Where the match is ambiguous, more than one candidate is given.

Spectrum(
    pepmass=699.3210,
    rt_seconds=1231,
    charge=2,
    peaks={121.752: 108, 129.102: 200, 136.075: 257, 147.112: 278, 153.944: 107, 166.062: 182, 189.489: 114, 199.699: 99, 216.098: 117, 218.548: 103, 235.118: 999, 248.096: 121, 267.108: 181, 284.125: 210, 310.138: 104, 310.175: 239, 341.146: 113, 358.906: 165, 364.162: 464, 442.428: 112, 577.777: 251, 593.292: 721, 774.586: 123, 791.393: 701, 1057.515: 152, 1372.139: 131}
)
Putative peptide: NEPHEPTPGEYK
Estimated confidence: 99%
Calculated monoisotopic mass: 1396.6259 Da | Intensity explained: 74% | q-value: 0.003 | Stretches of unproven order: N1-E2, H4-E5, P6-T7, P8-E10
Assignments: 147.112 = y1+; 310.175 = y2+; 593.292 = y5+; 791.393 = y7+; 577.777 = y10++; 341.146 = b3+; 129.102 = y1-H2O+; 216.098 = a2+; 235.118 = int PH; 267.108 = int HE; 284.125 = int PGE; 364.162 = int EPH; 136.075 = imm. Y

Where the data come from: Species of origin: Plasmodium falciparum 3D7. Experimental condition: material: infected red blood cells, mid-trophozoite stage; genotype: PTP7-GFP endogenous tag; treatment: GFP-Trap pull-down of PTP7-GFP; time: mid-trophozoite stage; medium: RPMI 1640 with human serum and AlbuMAX II, human red blood cells; extract: co-immunoprecipitation eluate (GFP-Trap). The peptides result from digestion with trypsin. Acquisition was done on Q Exactive HF.